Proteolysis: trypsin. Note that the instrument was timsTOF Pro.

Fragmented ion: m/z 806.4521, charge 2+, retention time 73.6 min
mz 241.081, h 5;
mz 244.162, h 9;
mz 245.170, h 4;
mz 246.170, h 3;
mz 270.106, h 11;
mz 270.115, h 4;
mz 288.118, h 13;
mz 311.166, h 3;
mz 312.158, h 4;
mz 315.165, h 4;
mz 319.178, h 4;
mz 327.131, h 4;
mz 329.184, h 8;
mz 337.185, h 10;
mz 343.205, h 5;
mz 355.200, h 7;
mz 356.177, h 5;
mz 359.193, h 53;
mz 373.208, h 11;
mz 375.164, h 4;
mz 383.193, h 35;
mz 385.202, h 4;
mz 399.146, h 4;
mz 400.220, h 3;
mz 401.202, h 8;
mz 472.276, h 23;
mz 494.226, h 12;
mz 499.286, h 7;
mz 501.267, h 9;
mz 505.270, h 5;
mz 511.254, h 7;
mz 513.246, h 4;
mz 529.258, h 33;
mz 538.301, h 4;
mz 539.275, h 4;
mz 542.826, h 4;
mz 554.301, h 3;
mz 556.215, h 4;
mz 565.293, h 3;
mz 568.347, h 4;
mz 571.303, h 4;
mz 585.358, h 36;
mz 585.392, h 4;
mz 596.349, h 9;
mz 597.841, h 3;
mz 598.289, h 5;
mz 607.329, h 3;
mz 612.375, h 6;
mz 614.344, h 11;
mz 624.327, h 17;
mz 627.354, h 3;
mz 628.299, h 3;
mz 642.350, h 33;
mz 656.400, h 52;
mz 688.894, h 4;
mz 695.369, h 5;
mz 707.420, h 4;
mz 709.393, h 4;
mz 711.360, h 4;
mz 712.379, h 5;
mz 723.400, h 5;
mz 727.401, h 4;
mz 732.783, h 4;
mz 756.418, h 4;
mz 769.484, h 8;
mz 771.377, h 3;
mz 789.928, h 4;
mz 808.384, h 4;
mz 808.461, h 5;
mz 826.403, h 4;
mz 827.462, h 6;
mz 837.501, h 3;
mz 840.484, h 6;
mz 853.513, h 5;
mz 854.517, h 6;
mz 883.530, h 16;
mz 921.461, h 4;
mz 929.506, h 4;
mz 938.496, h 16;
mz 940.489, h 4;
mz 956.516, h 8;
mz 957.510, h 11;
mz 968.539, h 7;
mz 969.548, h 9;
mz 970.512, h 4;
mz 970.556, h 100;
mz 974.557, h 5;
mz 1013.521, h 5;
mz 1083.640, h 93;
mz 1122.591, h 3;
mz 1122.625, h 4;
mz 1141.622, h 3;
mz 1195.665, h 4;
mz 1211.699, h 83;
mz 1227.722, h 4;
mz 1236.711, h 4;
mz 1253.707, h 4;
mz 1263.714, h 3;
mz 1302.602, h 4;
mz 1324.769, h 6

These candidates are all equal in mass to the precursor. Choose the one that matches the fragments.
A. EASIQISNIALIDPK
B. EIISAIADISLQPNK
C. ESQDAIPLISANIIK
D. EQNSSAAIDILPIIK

A = EASIQISNIALIDPK.

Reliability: 0.99
Peaks accounted for: 244.162 [y2], 359.193 [y3], 472.276 [y4], 585.358 [y5], 656.400 [y6], 769.484 [y7], 883.530 [y8], 970.556 [y9], 1083.640 [y10], 1211.699 [y11], 1324.769 [y12], 288.118 [b3], 401.202 [b4], 529.258 [b5], 642.350 [b6], 956.516 [b9], 1253.707 [b12], 597.841 [y11-NH3^2], 270.106 [b3-H2O], 383.193 [b4-H2O], 511.254 [b5-H2O], 624.327 [b6-H2O], 711.360 [b7-H2O], 826.403 [b8-NH3], 938.496 [b9-H2O], 1122.625 [b11-H2O], 373.208 [a4], 501.267 [a5], 315.165 [internal-ISN], 329.184 [internal-SIQ], 400.220 [internal-ASIQ]